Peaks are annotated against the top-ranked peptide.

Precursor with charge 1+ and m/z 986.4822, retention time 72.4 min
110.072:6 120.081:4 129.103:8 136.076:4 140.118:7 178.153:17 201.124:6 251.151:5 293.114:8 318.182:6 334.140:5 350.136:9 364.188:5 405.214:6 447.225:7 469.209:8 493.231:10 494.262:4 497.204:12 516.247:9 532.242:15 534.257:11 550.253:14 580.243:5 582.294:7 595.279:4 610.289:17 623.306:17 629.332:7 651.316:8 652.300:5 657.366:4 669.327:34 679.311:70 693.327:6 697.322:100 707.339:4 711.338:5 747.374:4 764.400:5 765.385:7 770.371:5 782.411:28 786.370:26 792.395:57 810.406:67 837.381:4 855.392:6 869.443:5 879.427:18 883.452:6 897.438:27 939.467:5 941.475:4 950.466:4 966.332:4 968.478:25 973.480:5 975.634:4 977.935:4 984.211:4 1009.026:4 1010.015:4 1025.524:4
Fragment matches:
ion	m/z
y5	494.262
y6	623.306
y7	786.370
b2	201.124
b3	364.188
b4	493.231
b5	550.253
b6	697.322
b7	810.406
b8	897.438
b5-H2O	532.242
b6-H2O	679.311
b7-H2O	792.395
b8-H2O	879.427
a6	669.327
a7	782.411
a8	869.443
precursor-H2O	968.478
internal YE	293.114
internal GFI	318.182
internal EGF	334.140
internal YEG	350.136
internal GFIS	405.214
internal EGFI	447.225
internal YEGF	497.204
imm(F)	120.081
imm(Y)	136.076
Proposed peptide: TVYEGFISA (99%)
Precursor error: -0.7 ppm
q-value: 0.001
Source protein: E3 ubiquitin-protein ligase FANCL (FANCL, Q9NW38)
Neutral mass: 985.475 Da

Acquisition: The sample was taken from Homo sapiens. Experimental condition: strain: ECN90 beta-cell line; material: pancreatic beta cells; treatment: interferon-alpha; fraction: even HPLC fractions pool. No enzymatic digestion preceded the measurement of these peptides. The peptides were measured on Q Exactive HF.